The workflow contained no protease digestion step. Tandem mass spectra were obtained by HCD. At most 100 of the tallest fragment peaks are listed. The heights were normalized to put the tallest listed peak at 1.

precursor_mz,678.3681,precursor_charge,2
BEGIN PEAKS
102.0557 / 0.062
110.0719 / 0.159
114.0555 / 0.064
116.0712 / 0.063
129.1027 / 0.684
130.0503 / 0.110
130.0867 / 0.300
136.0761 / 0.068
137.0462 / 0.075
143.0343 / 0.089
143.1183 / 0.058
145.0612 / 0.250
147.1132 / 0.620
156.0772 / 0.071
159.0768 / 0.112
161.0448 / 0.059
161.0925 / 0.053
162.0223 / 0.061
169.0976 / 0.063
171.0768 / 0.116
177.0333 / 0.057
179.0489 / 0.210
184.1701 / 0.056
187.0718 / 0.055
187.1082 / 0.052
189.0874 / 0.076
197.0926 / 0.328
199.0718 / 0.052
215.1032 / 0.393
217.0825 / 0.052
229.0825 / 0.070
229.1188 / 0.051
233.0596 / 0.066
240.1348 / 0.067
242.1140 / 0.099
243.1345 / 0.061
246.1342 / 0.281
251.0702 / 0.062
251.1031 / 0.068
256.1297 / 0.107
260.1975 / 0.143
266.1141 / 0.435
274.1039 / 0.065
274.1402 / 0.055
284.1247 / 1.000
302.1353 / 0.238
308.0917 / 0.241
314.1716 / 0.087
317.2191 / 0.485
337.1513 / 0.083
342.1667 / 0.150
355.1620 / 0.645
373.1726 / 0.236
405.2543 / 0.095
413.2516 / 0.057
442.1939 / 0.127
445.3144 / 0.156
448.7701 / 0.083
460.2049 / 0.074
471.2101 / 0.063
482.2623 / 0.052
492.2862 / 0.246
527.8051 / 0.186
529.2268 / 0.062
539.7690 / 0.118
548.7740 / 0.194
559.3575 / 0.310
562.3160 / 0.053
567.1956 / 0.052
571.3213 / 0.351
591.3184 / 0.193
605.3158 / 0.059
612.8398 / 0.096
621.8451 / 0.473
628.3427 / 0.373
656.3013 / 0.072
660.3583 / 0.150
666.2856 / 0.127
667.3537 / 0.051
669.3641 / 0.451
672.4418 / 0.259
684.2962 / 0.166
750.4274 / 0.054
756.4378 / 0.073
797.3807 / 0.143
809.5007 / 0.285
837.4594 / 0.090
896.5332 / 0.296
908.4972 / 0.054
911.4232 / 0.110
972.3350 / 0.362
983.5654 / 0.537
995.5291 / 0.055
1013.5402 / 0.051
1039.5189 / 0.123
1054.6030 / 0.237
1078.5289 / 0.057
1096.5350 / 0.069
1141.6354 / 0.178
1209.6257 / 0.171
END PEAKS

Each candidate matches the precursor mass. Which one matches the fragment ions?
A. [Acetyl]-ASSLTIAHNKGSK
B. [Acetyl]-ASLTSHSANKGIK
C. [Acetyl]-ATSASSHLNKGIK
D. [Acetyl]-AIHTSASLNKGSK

Option C.

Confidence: 99%
Matched peaks:
mz,ion
147.1132,y1
260.1975,y2
317.2191,y3
445.3144,y4
559.3575,y5
672.4418,y6
809.5007,y7
405.2543,y7²⁺
896.5332,y8
448.7701,y8²⁺
983.5654,y9
492.2862,y9²⁺
1054.6030,y10
527.8051,y10²⁺
1141.6354,y11
571.3213,y11²⁺
621.8451,y12²⁺
114.0555,b1
215.1032,b2
302.1353,b3
373.1726,b4
460.2049,b5
684.2962,b7
797.3807,b8
911.4232,b9
1039.5189,b10
1096.5350,b11
548.7740,b11²⁺
1209.6257,b12
605.3158,b12²⁺
129.1027,y1-H2O
130.0867,y1-NH3
562.3160,y11-H2O²⁺
612.8398,y12-H2O²⁺
197.0926,b2-H2O
284.1247,b3-H2O
355.1620,b4-H2O
442.1939,b5-H2O
529.2268,b6-H2O
666.2856,b7-H2O
1078.5289,b11-H2O
539.7690,b11-H2O²⁺
187.1082,a2
274.1402,a3
656.3013,a7
669.3641,p-H2O²⁺
159.0768,internal SA
161.0925,internal TS-CO
171.0768,internal TS-H2O
189.0874,internal TS
413.2516,internal LNKG
110.0719,immonium H